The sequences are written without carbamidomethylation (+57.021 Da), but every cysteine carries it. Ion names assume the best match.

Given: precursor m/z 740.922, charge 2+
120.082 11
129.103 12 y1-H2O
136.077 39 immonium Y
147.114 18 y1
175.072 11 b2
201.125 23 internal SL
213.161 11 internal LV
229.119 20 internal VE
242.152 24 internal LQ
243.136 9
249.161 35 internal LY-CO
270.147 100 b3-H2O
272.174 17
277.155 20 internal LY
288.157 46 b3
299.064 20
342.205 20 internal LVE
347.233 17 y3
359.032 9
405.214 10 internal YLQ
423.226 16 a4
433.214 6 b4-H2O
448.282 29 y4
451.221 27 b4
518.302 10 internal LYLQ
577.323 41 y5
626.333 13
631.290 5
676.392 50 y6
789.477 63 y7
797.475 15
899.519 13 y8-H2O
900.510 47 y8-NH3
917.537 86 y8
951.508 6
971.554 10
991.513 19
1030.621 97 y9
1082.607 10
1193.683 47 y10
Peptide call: SSLYLQLVETSLK
Match confidence: firm
PTMs: none
Molecular formula: C67H113N15O22
Monoisotopic mass: 1479.8185 Da
Bond coverage: 10 of 12
Protein: Serine/threonine-protein kinase PDIK1L (PDIK1L, Q8N165)
Residues: 90-102
Precursor neutral mass: 1479.829 Da
Order not shown by the fragments: S11-L12

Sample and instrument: The material is from Homo sapiens. Fragmentation: HCD.